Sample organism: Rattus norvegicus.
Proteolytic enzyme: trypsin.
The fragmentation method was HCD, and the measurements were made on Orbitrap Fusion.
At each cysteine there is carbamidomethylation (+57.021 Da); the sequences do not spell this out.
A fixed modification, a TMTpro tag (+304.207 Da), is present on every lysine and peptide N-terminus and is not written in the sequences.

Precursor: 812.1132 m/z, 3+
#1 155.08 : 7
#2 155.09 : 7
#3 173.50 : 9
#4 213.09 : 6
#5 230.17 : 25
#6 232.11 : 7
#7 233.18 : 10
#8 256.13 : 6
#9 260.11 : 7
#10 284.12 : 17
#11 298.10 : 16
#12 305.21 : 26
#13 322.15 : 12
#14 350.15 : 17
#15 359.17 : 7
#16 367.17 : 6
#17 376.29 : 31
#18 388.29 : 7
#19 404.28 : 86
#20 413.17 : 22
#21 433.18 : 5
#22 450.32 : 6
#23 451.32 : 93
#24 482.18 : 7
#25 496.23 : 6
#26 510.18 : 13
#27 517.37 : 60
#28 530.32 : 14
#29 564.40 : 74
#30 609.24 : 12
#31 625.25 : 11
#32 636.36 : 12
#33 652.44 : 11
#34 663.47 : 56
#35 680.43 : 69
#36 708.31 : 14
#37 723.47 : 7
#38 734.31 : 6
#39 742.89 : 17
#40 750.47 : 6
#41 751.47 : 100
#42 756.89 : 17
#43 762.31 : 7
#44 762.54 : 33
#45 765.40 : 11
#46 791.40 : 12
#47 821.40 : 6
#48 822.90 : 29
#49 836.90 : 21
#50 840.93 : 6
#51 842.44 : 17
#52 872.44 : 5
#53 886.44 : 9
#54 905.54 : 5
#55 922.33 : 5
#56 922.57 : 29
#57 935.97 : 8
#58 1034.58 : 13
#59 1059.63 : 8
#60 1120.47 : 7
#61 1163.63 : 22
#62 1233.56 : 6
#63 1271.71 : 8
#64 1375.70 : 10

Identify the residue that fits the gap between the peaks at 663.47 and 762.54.
The observed gap, 99.07, agrees with the residue mass of valine (V), 99.07.

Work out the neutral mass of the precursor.
Neutral mass = 3 × (m/z − 1.00728) = 2433.318 Da.

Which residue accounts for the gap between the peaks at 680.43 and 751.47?
Delta = 71.04; match: alanine (A) (residue mass 71.04).

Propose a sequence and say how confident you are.
VLYAPGEEPDHCVVIK
Confidence in the match: 0.99
Competing matches: none

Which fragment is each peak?
451.32 y1 +K; 564.40 y2 +I; 663.47 y3 +V; 762.54 y4 +V; 922.57 y5 +C; 1059.63 y6 +H; 530.32 y6^2+; 1271.71 y8 +PD; 636.36 y8^2+; 765.40 y10^2+ +EE; 842.44 y12^2+ +PG; 404.28 b1 +V; 517.37 b2 +L; 680.43 b3 +Y; 751.47 b4 +A; 905.54 b6 +PG; 1034.58 b7 +E; 1163.63 b8 +E; 1375.70 b10 +PD; 756.89 b11^2+ +H; 836.90 b12^2+ +C; 886.44 b13^2+ +V; 935.97 b14^2+ +V; 376.29 a1; 652.44 a3; 723.47 a4; 155.08 int(PG); 213.09 int(PD); 232.11 int(CV-CO); 260.11 int(CV); 284.12 int(PGE); 298.10 int(HC); 350.15 int(PDH); 359.17 int(CVV); 413.17 int(PGEE); 496.23 int(HCVV); 510.18 int(PDHC); 609.24 int(PDHCV); 625.25 int(PGEEPD); 708.31 int(PDHCVV); 305.21 tag ion

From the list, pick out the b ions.
b1, b2, b3, b4, b6, b7, b8, b10, b11, b12, b13 and b14.